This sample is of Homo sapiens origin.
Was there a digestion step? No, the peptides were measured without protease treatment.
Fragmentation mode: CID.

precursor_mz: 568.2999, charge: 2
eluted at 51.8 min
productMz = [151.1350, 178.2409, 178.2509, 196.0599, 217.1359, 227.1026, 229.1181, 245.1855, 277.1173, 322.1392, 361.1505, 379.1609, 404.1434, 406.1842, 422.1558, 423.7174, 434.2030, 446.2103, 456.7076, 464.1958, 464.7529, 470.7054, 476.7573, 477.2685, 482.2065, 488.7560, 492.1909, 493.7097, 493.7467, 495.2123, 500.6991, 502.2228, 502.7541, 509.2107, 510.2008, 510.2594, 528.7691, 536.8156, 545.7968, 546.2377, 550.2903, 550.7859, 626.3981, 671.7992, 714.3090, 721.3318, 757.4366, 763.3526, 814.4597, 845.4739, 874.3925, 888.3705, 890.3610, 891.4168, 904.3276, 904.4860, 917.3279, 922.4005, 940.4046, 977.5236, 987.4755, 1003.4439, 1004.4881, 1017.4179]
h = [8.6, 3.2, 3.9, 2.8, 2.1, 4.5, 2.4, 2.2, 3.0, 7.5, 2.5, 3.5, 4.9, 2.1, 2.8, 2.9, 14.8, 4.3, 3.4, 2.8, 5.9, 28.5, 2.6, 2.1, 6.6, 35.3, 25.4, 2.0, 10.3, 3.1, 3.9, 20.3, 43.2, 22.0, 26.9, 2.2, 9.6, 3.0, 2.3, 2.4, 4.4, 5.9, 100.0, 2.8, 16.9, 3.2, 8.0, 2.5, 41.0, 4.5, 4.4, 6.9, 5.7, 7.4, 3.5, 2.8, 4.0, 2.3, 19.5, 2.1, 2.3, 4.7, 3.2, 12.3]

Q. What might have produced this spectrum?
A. TGYGMPRQIL
Certainty: 99%

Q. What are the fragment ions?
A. 245.1855 = y2 | 322.1392 = b3 | 361.1505 = b4-H2O | 379.1609 = b4 | 446.2103 = b8^2 | 482.2065 = a5 | 492.1909 = b5-H2O | 493.7467 = b9-H2O^2 | 502.7541 = b9^2 | 510.2008 = b5 | 626.3981 = y5 | 757.4366 = y6 | 763.3526 = b7 | 814.4597 = y7 | 874.3925 = b8-NH3 | 891.4168 = b8 | 977.5236 = y8 | 987.4755 = b9-NH3 | 1004.4881 = b9

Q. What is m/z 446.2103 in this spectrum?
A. Identity of m/z 446.2103: b8^2 - the first 8 residues (TGYGMPRQ), charge 2+.

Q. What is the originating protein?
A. Transgelin-2 (TAGLN2, P37802), residues 190 to 199.

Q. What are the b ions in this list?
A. b3, b4, b5, b7, b8 and b9.

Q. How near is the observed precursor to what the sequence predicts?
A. Theory gives m/z 568.3001; the error is then -0.3 ppm.